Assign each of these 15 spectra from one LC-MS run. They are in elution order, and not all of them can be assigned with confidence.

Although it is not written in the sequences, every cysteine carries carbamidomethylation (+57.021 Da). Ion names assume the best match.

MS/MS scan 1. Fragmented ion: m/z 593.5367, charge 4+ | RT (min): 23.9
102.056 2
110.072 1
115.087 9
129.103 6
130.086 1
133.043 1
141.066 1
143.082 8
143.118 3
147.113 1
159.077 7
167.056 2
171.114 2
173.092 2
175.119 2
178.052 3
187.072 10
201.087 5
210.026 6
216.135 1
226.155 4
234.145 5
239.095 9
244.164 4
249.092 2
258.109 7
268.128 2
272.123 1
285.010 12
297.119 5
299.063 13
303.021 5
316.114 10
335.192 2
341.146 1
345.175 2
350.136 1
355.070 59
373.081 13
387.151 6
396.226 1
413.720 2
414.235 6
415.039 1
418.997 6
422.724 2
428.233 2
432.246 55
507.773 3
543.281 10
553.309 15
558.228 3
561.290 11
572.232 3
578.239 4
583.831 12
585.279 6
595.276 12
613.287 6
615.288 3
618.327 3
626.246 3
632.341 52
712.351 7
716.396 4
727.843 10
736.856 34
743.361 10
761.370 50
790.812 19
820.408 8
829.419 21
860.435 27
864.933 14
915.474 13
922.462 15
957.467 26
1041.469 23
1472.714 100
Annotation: 147.11 is y1 +K | 234.15 is y2 +S | 335.19 is y3 +T | 432.25 is y4 +P | 561.29 is y5 +E | 761.37 is y7 +EA | 860.44 is y8 +V | 1472.71 is y13 | 736.86 is y13²⁺ | 829.42 is y15²⁺ +GK | 864.93 is y16²⁺ +A | 957.47 is y18²⁺ +AN | 143.08 is b2 +AA | 258.11 is b3 +D | 129.10 is y1-H2O | 130.09 is y1-NH3 | 216.14 is y2-H2O | 414.24 is y4-H2O | 543.28 is y5-H2O | 743.36 is y7-H2O | 820.41 is y15-H2O²⁺ | 626.25 is b7-NH3 | 115.09 is a2 | 159.08 is internal AD-CO | 173.09 is internal AE-CO | 187.07 is internal AD | 201.09 is internal AE | 226.16 is internal KP | 272.12 is internal AEA | 316.11 is internal DAE | 387.15 is internal ADAE | 613.29 is internal PKEEE | 712.35 is internal PKEEEV | 102.06 is imm. E
Possible peptides:
1) AADAEANAGKPKEEEVEAEPTSK - very high, 98%

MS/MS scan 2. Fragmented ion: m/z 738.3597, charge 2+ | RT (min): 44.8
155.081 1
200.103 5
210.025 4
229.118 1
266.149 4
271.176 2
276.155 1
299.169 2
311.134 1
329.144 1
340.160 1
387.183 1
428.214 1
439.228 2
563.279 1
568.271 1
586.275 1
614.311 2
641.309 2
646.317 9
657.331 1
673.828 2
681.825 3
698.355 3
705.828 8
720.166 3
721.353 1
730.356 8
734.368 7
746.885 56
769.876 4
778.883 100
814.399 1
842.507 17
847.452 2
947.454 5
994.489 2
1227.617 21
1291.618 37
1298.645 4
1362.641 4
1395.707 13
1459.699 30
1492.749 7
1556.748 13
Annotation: 646.32 is y6 | 947.45 is y9 +ETA | 1291.62 is y13 | 1362.64 is y14 +A | 681.83 is y14²⁺
Possible peptides:
1) LAAAMAETAEAEAAR - very low, 30%

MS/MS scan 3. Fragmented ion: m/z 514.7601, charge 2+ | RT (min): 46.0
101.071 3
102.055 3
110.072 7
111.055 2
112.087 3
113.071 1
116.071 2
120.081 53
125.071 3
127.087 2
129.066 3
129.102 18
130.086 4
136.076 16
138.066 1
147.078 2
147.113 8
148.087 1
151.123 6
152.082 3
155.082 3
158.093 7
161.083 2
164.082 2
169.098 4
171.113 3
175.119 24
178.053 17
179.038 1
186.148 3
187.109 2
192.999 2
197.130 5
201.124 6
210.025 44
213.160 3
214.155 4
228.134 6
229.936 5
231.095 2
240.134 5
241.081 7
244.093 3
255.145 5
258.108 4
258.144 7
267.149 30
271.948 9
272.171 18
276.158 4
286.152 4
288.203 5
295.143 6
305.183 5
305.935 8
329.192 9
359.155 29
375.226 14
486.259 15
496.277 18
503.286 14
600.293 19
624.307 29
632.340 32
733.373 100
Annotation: none
Possible peptides: none found

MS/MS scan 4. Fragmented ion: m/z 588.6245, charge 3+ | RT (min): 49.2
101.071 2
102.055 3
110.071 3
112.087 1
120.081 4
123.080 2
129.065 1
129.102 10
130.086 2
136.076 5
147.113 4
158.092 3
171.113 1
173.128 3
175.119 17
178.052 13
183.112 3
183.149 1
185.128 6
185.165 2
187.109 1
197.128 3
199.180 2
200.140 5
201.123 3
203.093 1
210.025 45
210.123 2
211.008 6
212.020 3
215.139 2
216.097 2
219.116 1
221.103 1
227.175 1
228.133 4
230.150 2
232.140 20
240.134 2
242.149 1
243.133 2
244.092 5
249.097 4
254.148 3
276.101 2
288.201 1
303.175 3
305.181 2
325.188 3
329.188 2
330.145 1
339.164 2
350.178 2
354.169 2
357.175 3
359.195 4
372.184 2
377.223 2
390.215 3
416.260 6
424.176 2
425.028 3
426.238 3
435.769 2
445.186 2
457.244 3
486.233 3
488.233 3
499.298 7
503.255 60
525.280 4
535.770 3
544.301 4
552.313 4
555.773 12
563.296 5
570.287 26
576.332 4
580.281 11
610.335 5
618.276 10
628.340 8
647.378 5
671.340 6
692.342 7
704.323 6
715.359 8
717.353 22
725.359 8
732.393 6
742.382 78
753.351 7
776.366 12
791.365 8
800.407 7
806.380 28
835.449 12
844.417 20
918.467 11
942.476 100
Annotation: none
Possible peptides: no peptide assigned

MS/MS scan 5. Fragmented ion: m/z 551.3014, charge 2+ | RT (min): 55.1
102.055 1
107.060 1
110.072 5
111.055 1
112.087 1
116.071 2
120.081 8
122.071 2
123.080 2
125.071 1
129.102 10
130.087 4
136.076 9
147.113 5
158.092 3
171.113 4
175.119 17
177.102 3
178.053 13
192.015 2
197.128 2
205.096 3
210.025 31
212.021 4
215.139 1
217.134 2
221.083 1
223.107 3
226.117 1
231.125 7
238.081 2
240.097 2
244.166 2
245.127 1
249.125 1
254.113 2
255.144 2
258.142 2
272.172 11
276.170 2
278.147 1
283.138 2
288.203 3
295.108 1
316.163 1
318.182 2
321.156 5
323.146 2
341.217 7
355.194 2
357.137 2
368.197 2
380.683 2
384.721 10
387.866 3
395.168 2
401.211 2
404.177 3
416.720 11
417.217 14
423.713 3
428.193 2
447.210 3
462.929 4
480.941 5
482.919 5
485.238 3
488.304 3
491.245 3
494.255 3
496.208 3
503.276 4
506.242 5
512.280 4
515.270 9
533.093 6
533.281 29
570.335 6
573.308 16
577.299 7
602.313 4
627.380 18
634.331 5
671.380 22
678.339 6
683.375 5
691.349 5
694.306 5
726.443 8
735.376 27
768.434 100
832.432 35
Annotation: 147.11 is y1 +K | 244.17 is y2 +P | 341.22 is y3 +P | 683.38 is y7 | 205.10 is b2 +GF | 318.18 is b3 +L | 573.31 is b6 +TGP | 129.10 is y1-H2O | 130.09 is y1-NH3 | 512.28 is y5-NH3 | 401.21 is b4-H2O | 177.10 is a2 | 120.08 is imm. F
Possible peptides:
1) GFLTGPSTPPK - moderate, 65%

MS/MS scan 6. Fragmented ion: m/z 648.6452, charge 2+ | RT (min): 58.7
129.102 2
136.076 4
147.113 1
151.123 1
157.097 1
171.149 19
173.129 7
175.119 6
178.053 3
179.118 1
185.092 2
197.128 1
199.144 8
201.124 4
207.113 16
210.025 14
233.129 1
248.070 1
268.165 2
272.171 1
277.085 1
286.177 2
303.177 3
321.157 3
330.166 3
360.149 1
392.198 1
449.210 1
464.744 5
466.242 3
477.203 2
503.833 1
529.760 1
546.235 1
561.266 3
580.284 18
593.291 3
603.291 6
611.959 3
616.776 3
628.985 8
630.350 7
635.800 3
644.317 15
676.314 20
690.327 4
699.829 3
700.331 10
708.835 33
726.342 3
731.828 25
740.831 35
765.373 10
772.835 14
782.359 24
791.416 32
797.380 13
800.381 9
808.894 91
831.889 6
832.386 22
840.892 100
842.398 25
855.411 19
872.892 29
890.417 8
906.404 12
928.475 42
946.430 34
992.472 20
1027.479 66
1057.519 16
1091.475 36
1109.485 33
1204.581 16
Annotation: none
Possible peptides: unknown
Several fragments fit a peptide of similar m/z: VVSIEM[Oxidation]FEHM[Oxidation]KNYQR, charge 3, m/z 648.31; its peaks: 175.12 is y1 | 199.14 is b2 | 286.18 is b3 | 303.18 is y2 | 466.24 is y3 | 580.28 is y4 | 855.41 is y6 | 992.47 is y7

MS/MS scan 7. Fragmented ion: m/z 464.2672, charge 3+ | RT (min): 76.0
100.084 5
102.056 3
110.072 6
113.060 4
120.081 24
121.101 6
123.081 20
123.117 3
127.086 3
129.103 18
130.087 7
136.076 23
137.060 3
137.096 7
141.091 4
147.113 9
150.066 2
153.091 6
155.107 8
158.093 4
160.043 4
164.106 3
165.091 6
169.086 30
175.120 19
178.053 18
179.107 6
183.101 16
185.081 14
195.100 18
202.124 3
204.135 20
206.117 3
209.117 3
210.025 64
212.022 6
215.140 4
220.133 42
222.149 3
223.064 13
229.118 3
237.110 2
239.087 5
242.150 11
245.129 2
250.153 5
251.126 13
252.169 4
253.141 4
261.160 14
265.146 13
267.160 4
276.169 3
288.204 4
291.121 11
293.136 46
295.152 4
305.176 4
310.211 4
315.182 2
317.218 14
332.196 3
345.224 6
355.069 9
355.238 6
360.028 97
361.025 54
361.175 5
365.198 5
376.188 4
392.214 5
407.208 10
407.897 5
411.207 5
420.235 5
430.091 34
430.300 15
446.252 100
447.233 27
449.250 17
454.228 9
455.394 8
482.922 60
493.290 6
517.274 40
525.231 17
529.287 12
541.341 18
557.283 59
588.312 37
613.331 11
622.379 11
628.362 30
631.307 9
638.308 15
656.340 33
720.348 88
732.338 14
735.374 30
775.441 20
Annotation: 147.11 is y1 +K | 204.14 is y2 +G | 317.22 is y3 +I | 430.30 is y4 +L | 622.38 is y11²⁺ | 557.28 is b5 | 720.35 is b6 +Y | 129.10 is y1-H2O | 130.09 is y1-NH3 | 541.34 is y5-NH3 | 493.29 is b5-CH4SO | 136.08 is imm. Y
Possible peptides:
1) M[Oxidation]GRPVYIQLIGK - high, 90%

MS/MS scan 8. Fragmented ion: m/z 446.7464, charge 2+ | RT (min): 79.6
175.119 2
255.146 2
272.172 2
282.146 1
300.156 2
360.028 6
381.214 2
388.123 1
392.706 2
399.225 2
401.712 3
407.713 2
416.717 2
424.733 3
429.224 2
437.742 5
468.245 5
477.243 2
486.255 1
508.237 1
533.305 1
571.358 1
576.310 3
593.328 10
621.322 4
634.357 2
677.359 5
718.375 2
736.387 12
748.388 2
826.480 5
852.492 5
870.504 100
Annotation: 175.12 is y1 +R | 272.17 is y2 +P | 508.24 is b5 | 621.32 is b6 +L | 718.38 is b7 +P | 255.15 is y2-NH3 | 593.33 is a6 | 437.74 is prec-H2O²⁺
Possible peptides:
1) EPSPPLPR - very low, 20%
2) RRGYGGAR - very low, 15%
Different peptides fit this precursor.

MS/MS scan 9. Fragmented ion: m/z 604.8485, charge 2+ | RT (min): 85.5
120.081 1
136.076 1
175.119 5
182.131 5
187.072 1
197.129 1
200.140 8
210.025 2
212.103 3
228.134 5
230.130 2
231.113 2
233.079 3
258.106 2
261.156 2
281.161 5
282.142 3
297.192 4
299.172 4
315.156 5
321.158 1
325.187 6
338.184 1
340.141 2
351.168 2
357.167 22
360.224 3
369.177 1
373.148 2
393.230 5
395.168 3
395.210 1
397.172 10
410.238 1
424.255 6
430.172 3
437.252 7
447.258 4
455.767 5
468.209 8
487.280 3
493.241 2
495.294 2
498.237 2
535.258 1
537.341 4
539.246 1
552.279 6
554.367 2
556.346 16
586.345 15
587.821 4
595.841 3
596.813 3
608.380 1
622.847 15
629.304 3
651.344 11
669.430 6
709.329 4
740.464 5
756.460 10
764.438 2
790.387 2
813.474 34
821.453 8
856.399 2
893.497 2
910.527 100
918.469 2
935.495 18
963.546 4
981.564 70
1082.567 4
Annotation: none
Possible peptides: no reliable match
Several fragments fit a peptide of similar m/z: QFNGLVDVYR, charge 2, m/z 605.81; its peaks: 175.12 is y1 | 338.18 is y2 | 437.25 is y3 | 552.28 is y4 | 651.34 is y5 | 821.45 is y7 | 935.50 is y8 | 1082.57 is y9

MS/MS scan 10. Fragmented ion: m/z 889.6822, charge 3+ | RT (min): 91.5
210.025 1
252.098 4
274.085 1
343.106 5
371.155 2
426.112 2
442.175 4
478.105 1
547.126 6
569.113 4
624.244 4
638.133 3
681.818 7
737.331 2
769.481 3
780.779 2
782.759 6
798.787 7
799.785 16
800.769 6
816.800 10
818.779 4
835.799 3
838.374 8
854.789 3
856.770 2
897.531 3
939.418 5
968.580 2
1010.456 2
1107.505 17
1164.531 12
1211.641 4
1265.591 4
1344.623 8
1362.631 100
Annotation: none
Possible peptides: unidentified

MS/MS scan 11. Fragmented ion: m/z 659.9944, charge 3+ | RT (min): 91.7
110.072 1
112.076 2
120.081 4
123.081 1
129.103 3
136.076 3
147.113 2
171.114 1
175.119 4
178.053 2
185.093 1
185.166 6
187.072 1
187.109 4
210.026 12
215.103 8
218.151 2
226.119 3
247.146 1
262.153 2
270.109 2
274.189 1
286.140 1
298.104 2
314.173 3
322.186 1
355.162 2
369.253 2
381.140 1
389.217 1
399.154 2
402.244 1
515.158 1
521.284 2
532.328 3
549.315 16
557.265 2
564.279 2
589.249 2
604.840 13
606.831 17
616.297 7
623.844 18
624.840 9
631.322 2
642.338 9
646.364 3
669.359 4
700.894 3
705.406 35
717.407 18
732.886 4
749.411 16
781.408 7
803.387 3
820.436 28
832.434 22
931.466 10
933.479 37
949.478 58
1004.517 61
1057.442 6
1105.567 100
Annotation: 147.11 is y1 +K | 218.15 is y2 +A | 732.89 is y13²⁺ | 781.41 is y14²⁺ +P | 187.07 is b2 +EG | 129.10 is y1-H2O | 749.41 is y14-CH4SO²⁺ | 298.10 is b3-H2O | 399.15 is b4-H2O | 120.08 is imm. F
Possible peptides:
1) EGETPQEFAGRVQAM[Oxidation]IAK - high, 90%
Looks chimeric with: DVVATDANPFLR, charge 2, m/z 659.34; its peaks: 175.12 is y1 | 215.10 is b2 | 314.17 is b3 | 532.33 is y4 | 717.41 is y6 | 832.43 is y7 | 933.48 is y8 | 1004.52 is y9

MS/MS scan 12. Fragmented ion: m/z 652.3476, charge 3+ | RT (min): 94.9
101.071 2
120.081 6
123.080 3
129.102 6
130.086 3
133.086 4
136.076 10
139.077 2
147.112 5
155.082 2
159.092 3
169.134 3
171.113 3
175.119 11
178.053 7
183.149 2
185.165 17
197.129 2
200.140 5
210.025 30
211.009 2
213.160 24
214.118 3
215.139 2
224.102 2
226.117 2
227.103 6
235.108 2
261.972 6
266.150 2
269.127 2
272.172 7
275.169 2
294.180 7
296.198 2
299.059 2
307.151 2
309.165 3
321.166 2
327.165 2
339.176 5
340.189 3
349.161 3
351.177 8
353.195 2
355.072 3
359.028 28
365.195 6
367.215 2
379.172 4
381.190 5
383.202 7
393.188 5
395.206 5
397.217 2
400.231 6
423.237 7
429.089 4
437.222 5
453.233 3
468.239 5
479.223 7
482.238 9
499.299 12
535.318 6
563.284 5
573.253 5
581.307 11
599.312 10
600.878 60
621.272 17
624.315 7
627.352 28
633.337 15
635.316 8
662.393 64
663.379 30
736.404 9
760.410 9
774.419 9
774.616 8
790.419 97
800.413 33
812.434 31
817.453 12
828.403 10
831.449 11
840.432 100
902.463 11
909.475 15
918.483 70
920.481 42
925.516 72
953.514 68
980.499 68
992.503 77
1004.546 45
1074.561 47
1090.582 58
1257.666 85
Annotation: 175.12 is y1 +R | 272.17 is y2 +P | 400.23 is y3 +Q | 499.30 is y4 +V | 627.35 is y5 +Q | 790.42 is y6 +Y | 918.48 is y7 +Q | 1257.67 is y10 +PEL | 599.31 is b8 | 383.20 is y3-NH3 | 269.13 is b4-H2O | 482.24 is b7-H2O | 581.31 is b8-H2O | 101.07 is a2 | 214.12 is internal AAA | 296.20 is internal VVP | 340.19 is internal PEL | 136.08 is imm. Y
Possible peptides:
1) GAGTAAAVVPELQYQVQPR - high, 95%

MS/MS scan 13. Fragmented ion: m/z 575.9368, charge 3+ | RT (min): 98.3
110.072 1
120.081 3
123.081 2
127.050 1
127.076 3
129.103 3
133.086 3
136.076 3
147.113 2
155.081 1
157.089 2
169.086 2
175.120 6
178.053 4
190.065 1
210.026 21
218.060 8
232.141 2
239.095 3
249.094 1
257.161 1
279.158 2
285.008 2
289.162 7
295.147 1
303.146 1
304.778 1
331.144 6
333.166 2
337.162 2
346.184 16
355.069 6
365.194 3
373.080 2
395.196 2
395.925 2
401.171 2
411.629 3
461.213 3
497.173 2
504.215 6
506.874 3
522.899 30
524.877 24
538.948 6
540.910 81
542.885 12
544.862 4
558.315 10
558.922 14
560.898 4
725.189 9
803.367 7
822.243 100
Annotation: none
Possible peptides: unidentified

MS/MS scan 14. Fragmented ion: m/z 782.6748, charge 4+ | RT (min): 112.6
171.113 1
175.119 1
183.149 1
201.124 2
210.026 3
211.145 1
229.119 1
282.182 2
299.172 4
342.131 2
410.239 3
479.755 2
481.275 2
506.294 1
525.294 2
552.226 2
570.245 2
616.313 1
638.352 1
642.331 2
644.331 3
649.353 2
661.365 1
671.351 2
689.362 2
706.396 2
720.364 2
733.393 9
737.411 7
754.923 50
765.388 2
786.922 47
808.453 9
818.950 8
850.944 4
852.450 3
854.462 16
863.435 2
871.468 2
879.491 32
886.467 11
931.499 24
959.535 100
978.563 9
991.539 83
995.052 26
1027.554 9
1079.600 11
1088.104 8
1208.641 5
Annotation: 175.12 is y1 +R | 931.50 is y9 | 786.92 is y15²⁺ | 850.94 is y16²⁺ +Q | 886.47 is y17²⁺ +A | 991.54 is y19²⁺ +PL | 661.37 is y19³⁺ | 171.11 is b2 +AV | 299.17 is b3 +Q | 689.36 is b7 | 720.36 is y7-NH3 | 644.33 is y12-H2O²⁺ | 754.92 is y15-CH4SO²⁺ | 818.95 is y16-CH4SO²⁺ | 959.54 is y19-CH4SO²⁺ | 671.35 is b7-H2O | 871.47 is b9-H2O | 282.18 is internal APL | 410.24 is internal PLAQ
Possible peptides:
1) AVQVGAYSLSVAPLAQPAVAM[Oxidation]RPPPPPSPSR - high, 90%

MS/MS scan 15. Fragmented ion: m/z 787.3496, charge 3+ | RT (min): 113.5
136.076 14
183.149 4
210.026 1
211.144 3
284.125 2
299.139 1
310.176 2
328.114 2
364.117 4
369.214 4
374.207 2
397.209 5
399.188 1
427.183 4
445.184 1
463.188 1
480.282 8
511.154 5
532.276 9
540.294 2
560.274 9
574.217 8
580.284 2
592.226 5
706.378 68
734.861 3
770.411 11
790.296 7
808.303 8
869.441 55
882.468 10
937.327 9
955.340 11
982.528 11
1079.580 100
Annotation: 310.18 is y2 +YK | 480.28 is y4 +GL | 706.38 is y6 +PE | 869.44 is y7 +Y | 982.53 is y8 +I | 1079.58 is y9 +P | 540.29 is y9²⁺ | 592.23 is b5 | 808.30 is b7 +TD | 955.34 is b8 +M[Oxidation] | 328.11 is b3-H2O | 427.18 is b4-H2O | 574.22 is b5-H2O | 790.30 is b7-H2O | 937.33 is b8-H2O | 183.15 is internal PI-CO | 211.14 is internal PI | 284.13 is internal PEG | 364.12 is internal M[Oxidation]TD | 374.21 is internal YPI | 397.21 is internal PEGL | 463.19 is internal SEVM[Oxidation] | 511.15 is internal M[Oxidation]TDM[Oxidation] | 560.27 is internal PEGLY | 136.08 is imm. Y
Possible peptides:
1) ESEVM[Oxidation]TDM[Oxidation]YYPIYPEGLYK - very high, 99%

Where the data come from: This one is from Chlamydomonas reinhardtii. Lipid droplets isolated by sucrose gradient flotation from French-press lysed N-starved cells, detergent and salt washed, trypsin digested, nanoLC-MS/MS on Q Exactive HF, label-free. Conditions of this sample: material: isolated lipid droplets; treatment: nitrogen starvation; genotype: abhd1-1 knockout. Proteolysis was carried out with trypsin. Spectrometer: Q Exactive HF.